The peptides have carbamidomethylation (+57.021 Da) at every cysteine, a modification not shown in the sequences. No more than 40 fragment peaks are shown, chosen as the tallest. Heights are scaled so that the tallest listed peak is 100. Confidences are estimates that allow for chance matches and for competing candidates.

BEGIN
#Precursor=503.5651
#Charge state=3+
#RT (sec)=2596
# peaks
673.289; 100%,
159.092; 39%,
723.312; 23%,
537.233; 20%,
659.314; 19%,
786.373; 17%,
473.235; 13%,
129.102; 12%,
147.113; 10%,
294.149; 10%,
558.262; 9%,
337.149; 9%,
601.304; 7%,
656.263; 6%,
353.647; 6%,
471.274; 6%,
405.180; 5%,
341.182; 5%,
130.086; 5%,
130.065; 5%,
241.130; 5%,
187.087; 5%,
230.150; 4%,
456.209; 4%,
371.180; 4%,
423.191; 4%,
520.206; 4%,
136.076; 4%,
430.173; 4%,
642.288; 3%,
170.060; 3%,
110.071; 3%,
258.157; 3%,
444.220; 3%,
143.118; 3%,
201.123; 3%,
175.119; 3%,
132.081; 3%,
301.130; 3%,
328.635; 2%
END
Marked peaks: y1 +K 147.113 | y2 +M(ox) 294.149 | y3 +E 423.191 | y4 +N 537.233 | y5 +W 723.312 | b2 +TR 258.157 | b4 +EG 444.220 | b5 +N 558.262 | b6 +D 673.289 | b6^2+ 337.149 | b7 +L 786.373 | y1-H2O 129.102 | y1-NH3 130.086 | y2-CH4SO 230.150 | y3-H2O 405.180 | y4-CH4SO 473.235 | y4-NH3 520.206 | y5-CH4SO 659.314 | y5-NH3^2+ 353.647 | b2-NH3 241.130 | b6-NH3 656.263 | b6-NH3^2+ 328.635 | internal WN 301.130 | internal WNE 430.173 | W immonium 159.092
Rank 1: TREGNDLWNEM(ox)K, very strong
Monoisotopic mass: 1507.6725 Da; Matched intensity: 85%; Protein: ATP synthase subunit beta (atpD, A0A857DMA9); Protein positions: 187-198; Species: Dehalobacter restrictus

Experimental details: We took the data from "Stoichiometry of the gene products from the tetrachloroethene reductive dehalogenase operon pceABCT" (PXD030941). The biological source of the sample is Dehalobacter restrictus. The protease used was trypsin. The mass spectrometer used was Orbitrap Exploris 480, with HCD as the fragmentation method.